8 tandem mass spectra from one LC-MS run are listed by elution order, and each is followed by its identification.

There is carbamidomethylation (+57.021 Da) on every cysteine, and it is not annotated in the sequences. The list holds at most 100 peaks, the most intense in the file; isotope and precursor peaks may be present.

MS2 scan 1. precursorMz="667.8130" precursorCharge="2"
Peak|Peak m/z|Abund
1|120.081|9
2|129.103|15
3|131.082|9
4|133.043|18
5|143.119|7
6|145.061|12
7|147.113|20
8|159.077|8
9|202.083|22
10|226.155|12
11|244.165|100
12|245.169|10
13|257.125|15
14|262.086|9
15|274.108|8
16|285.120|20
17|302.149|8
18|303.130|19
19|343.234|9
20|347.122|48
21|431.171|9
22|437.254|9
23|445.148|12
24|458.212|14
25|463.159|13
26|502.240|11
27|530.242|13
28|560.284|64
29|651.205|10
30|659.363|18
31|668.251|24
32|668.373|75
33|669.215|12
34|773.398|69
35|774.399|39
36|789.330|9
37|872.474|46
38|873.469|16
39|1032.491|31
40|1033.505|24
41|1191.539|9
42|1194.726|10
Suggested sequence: SGGTCVNVGCVPK (secure)
PTMs: only the fixed ones
Cleavages seen: 10 of 12
Residues whose order the peaks leave open: S1-G2, G9-C10
Annotated peaks: 129.10 = y1-H2O, 131.08 = internal-GT-CO, 133.04 = immonium C(cam), 145.06 = b2, 147.11 = y1, 159.08 = internal-GT, 202.08 = b3, 226.16 = y2-H2O, 244.17 = y2, 245.17 = y2 M+1, 262.09 = internal-TC, 285.12 = b4-H2O, 303.13 = b4, 343.23 = y3, 431.17 = internal-NVGC, 445.15 = b5-H2O, 463.16 = b5, 560.28 = y5, 659.36 = y6, 773.40 = y7, 774.40 = y7 M+1, 872.47 = y8, 1032.49 = y9

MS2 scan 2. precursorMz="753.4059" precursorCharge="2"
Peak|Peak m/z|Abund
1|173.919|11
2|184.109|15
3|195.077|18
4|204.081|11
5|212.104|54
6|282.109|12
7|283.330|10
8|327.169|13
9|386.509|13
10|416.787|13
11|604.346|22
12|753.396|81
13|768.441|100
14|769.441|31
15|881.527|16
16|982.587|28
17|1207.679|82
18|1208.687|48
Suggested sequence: NPSPQTIPLNAPTR (probable)
PTMs: none
Cleavages seen: 5 of 13
Residues whose order the peaks leave open: N1-P2, P4-Q5, P8-R14
Annotated peaks: 184.11 = a2, 195.08 = b2-NH3, 212.10 = b2, 282.11 = b3-NH3, 327.17 = internal-PQT, 604.35 = y11++, 768.44 = y7, 769.44 = y7 M+1, 881.53 = y8, 982.59 = y9, 1207.68 = y11, 1208.69 = y11 M+1

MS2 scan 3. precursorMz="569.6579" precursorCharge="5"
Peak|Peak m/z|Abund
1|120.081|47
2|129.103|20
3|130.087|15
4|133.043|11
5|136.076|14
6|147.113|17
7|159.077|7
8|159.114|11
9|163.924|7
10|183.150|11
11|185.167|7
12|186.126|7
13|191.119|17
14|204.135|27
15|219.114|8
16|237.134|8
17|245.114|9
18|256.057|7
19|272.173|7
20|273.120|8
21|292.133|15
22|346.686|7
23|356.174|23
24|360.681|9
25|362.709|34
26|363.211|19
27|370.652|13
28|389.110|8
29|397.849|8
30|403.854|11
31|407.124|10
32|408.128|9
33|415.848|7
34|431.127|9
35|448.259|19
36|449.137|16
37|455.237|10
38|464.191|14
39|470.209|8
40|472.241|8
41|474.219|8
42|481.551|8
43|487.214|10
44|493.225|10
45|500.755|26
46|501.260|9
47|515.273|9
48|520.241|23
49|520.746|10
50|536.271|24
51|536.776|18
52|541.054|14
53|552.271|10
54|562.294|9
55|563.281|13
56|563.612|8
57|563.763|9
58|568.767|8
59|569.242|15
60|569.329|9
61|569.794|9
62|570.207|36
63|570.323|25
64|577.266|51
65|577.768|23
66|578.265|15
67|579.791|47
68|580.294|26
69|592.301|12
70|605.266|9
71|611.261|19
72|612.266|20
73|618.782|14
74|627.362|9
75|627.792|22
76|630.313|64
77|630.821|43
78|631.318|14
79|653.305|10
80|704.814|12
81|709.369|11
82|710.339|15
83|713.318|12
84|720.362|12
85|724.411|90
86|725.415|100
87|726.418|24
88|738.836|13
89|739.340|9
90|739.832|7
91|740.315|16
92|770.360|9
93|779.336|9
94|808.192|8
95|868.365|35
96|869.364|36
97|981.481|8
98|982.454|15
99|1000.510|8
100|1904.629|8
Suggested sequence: AFHVHQFGDNTNGCTSAGPHFNPFGK (secure)
PTMs: only the fixed ones
Cleavages seen: 20 of 25
Residues whose order the peaks leave open: A1-F2, F7-D9, P19-H20, P23-F24
Annotated peaks: 120.08 = immonium F, 129.10 = y1-H2O, 130.09 = y1-NH3, 133.04 = immonium C(cam), 147.11 = y1, 159.08 = internal-SA, 186.13 = y2-H2O, 191.12 = a2, 204.14 = y2, 219.11 = b2, 237.13 = internal-HV, 273.12 = internal-TNG, 356.17 = b3, 360.68 = b6++, 448.26 = y4, 455.24 = b4, 472.24 = y8++, 500.76 = y9++, 501.26 = y9++ M+1, 520.24 = b9++, 520.75 = b9++ M+1, 536.27 = y10++, 536.78 = y10++ M+1, 562.29 = y5, 577.27 = b10++, 577.77 = b10++ M+1, 578.27 = b10++ M+2, 579.79 = y11++, 580.29 = y11++ M+1, 592.30 = b5, 618.78 = b11-H2O++, 627.79 = b11++, 630.31 = y12++, 704.81 = b13-NH3++, 709.37 = y6, 710.34 = y13++, 713.32 = b13++, 720.36 = b6, 738.84 = y14++, 739.34 = y14++ M+1, 1000.51 = y9

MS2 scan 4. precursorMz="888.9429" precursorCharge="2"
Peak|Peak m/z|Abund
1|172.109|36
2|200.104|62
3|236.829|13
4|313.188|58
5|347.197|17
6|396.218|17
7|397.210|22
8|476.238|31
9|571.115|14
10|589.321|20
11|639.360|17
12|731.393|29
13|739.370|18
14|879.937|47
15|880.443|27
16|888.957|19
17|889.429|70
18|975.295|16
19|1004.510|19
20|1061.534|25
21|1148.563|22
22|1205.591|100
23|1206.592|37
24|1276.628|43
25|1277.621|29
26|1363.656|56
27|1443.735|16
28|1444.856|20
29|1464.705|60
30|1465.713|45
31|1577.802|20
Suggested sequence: QAITSAGSGCIAALEAEK (secure)
PTMs: only the fixed ones
Cleavages seen: 12 of 17
Residues whose order the peaks leave open: Q1-A2, C10-I11, A16-K18
Annotated peaks: 172.11 = a2, 200.10 = b2, 313.19 = b3, 347.20 = y3, 397.21 = b4-NH3, 476.24 = y4, 589.32 = y5, 731.39 = y7, 879.94 = parent-H2O++, 880.44 = parent-H2O++ M+1, 1004.51 = y9, 1061.53 = y10, 1148.56 = y11, 1205.59 = y12, 1206.59 = y12 M+1, 1276.63 = y13, 1277.62 = y13 M+1, 1363.66 = y14, 1464.71 = y15, 1465.71 = y15 M+1, 1577.80 = y16

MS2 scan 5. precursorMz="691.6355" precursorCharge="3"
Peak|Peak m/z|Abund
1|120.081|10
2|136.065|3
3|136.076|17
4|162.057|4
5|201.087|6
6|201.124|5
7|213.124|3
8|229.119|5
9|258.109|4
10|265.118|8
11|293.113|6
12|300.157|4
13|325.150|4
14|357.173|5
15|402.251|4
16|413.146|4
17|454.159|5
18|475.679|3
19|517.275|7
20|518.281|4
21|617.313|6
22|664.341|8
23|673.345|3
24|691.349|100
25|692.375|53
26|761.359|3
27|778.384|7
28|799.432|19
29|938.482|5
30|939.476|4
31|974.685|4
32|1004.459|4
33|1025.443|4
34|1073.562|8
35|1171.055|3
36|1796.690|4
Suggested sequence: EAVGAEVGGYDSCNFDINR (probable)
PTMs: only the fixed ones
Cleavages seen: 8 of 18
Residues whose order the peaks leave open: E1-A2, A5-D11, S12-C13, I17-R19
Annotated peaks: 120.08 = immonium F, 136.08 = immonium Y, 201.09 = b2, 201.12 = internal-EV-CO, 229.12 = internal-EV, 258.11 = internal-GAE, 300.16 = b3, 357.17 = b4, 402.25 = y3, 517.28 = y4, 518.28 = y4 M+1, 664.34 = y5, 761.36 = y6-NH3, 778.38 = y6, 1025.44 = y8

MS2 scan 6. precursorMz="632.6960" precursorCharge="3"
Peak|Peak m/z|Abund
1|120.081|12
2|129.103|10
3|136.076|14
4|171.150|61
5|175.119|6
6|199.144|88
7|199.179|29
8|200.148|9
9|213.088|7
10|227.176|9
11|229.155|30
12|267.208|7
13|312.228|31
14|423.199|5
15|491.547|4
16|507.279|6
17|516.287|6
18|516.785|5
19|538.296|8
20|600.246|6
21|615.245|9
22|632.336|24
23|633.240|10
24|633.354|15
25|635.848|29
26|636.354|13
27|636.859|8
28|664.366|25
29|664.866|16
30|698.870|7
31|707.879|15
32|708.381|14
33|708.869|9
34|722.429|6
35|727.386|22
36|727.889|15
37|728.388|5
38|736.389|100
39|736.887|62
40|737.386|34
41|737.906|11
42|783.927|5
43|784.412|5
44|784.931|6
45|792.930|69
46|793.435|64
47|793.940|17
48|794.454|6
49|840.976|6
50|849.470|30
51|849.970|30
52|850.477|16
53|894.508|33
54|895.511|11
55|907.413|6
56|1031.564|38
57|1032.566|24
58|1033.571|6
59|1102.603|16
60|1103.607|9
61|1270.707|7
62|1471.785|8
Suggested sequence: VVIIGSGPAAHTAAIYLSR (secure)
PTMs: none
Cleavages seen: 12 of 18
Residues whose order the peaks leave open: P8-A9, T12-A13, A14-I15, Y16-S18
Annotated peaks: 136.08 = immonium Y, 171.15 = a2, 175.12 = y1, 199.14 = b2, 199.18 = internal-II-CO, 200.15 = b2 M+1, 227.18 = internal-II, 312.23 = b3, 507.28 = y9-H2O++, 516.29 = y9++, 516.79 = y9++ M+1, 538.30 = y4, 635.85 = y12++, 636.35 = y12++ M+1, 636.86 = y12++ M+2, 664.37 = y13++, 664.87 = y13++ M+1, 698.87 = y14-H2O++, 707.88 = y14++, 708.38 = y14++ M+1, 722.43 = y6, 727.39 = y15-H2O++, 727.89 = y15-H2O++ M+1, 728.39 = y15-H2O++ M+2, 736.39 = y15++, 736.89 = y15++ M+1, 737.39 = y15++ M+2, 783.93 = y16-H2O++, 784.41 = y16-NH3++, 792.93 = y16++, 793.44 = y16++ M+1, 793.94 = y16++ M+2, 840.98 = y17-NH3++, 849.47 = y17++, 849.97 = y17++ M+1, 850.48 = y17++ M+2, 894.51 = y8, 895.51 = y8 M+1, 1031.56 = y9, 1032.57 = y9 M+1, 1033.57 = y9 M+2, 1102.60 = y10, 1103.61 = y10 M+1, 1270.71 = y12, 1471.79 = y15

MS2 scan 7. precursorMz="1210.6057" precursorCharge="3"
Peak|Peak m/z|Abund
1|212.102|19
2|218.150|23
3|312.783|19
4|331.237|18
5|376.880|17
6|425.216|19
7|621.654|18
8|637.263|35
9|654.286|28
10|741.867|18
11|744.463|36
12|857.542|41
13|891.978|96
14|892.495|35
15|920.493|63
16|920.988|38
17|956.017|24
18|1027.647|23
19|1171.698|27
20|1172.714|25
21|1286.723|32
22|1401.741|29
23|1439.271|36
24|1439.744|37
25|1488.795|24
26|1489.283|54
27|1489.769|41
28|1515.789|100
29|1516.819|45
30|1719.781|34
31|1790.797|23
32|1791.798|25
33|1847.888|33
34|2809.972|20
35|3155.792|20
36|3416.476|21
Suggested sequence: GGDPNNVVALGGHTDSVEAGPGINDDGSGIISNLVIAK (probable)
PTMs: none
Cleavages seen: 13 of 37
Residues whose order the peaks leave open: G1-V7, V8-E18, P21-I23, G27-S28, G29-I30, S32-V35, A37-K38
Annotated peaks: 212.10 = internal-PN, 218.15 = y2, 331.24 = y3, 425.22 = internal-PNNV, 637.26 = b7-NH3, 654.29 = b7, 744.46 = y7, 857.54 = y8, 891.98 = y18++, 920.49 = y19++, 920.99 = y19++ M+1, 956.02 = y20++, 1027.65 = y10, 1171.70 = y12, 1286.72 = y13, 1401.74 = y14, 1488.80 = y31++, 1515.79 = y15, 1719.78 = b18, 1790.80 = b19, 1791.80 = b19 M+1, 1847.89 = b20

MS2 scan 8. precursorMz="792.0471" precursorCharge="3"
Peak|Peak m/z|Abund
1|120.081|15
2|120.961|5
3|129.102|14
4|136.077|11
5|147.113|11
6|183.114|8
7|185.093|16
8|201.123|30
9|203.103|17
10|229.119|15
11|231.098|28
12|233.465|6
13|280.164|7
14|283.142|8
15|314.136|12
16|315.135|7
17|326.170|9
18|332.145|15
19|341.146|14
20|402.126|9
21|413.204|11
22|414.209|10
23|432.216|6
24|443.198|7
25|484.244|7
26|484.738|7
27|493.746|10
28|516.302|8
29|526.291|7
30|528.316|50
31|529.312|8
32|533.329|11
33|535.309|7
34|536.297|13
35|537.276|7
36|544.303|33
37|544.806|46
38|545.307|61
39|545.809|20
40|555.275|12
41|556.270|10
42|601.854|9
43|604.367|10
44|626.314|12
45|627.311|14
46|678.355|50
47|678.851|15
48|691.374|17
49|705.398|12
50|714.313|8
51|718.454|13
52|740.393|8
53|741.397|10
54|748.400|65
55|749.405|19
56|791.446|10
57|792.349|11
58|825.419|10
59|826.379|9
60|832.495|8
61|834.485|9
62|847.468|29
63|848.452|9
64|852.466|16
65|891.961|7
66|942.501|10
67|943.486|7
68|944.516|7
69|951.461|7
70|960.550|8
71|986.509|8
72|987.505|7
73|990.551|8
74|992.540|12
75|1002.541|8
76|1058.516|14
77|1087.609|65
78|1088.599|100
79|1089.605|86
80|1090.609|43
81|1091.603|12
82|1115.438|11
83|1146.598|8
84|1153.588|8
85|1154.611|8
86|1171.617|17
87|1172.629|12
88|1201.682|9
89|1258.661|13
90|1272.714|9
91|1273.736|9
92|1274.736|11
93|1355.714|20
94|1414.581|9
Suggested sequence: GDNDPLDVCEIGELVGYPGQVK (probable)
PTMs: only the fixed ones
Cleavages seen: 9 of 21
Residues whose order the peaks leave open: G1-D4, P5-E10, I11-G12, P18-V21
Annotated peaks: 129.10 = y1-H2O, 136.08 = immonium Y, 147.11 = y1, 283.14 = internal-PGQ, 326.17 = internal-DPL, 402.13 = b4, 528.32 = y5, 536.30 = y10-H2O++, 545.31 = y10++, 545.81 = y10++ M+1, 691.37 = y6, 714.31 = internal-PLDVCE, 748.40 = y7, 749.41 = y7 M+1, 847.47 = y8, 960.55 = y9, 1115.44 = b10, 1414.58 = b13

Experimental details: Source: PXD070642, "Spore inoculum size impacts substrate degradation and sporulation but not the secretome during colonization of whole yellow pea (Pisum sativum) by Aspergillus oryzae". The study covers Lathyrus oleraceus and Aspergillus oryzae RIB40. Experimental condition: material: aqueous extract of colonized pea; time: 7 days; medium: whole yellow pea (solid-state fermentation). Digestion: trypsin. Instrument: Orbitrap Exploris 480.